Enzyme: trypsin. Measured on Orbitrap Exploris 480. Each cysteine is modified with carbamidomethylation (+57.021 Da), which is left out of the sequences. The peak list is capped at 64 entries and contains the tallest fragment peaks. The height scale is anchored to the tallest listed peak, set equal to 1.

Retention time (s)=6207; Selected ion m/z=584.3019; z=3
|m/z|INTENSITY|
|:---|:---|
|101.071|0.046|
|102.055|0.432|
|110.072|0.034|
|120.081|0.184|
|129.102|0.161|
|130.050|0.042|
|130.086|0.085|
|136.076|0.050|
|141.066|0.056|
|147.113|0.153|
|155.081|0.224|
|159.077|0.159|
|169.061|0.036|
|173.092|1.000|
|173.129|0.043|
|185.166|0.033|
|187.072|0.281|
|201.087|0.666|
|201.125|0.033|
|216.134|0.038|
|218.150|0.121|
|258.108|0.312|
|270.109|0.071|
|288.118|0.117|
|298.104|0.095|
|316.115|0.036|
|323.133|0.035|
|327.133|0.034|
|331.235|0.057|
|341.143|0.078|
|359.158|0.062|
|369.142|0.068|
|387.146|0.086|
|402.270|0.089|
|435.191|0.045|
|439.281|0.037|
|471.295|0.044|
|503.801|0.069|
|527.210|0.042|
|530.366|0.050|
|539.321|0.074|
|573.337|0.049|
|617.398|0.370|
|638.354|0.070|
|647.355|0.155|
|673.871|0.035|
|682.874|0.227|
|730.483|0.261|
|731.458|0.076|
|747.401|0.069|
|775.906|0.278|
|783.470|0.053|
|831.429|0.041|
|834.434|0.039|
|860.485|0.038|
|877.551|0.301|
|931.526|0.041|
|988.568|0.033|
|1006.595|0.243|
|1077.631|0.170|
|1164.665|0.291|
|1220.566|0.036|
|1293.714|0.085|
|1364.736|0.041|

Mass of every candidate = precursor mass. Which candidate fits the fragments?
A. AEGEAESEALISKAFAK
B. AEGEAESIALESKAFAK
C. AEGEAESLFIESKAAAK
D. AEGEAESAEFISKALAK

D = AEGEAESAEFISKALAK. Count of matched b and y ions: 16 for A, 14 for B, 14 for C and 22 for D.

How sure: almost certain
Identified fragments:
102.055  immonium E
120.081  immonium F
129.102  y1-H2O
130.086  y1-NH3
141.066  internal SA-H2O
147.113  y1
159.077  internal SA
169.061  internal EG-H2O
173.092  a2
187.072  internal EG
201.087  b2
201.125  y2-NH3
216.134  internal SK
218.150  y2
258.108  b3
270.109  internal AES-H2O
288.118  internal AES
298.104  internal EGE-H2O
316.115  internal EGE
331.235  y3
359.158  internal AESA
369.142  b4-H2O
402.270  y4
435.191  internal SAEF
439.281  y8^2
503.801  y9^2
530.366  y5
539.321  y10^2
617.398  y6
638.354  y12-H2O^2
647.355  y12^2
673.871  y13-H2O^2
682.874  y13^2
730.483  y7
747.401  y14^2
775.906  y15^2
831.429  y16-H2O^2
877.551  y8
1006.595  y9
1077.631  y10
1164.665  y11
1293.714  y12
1364.736  y13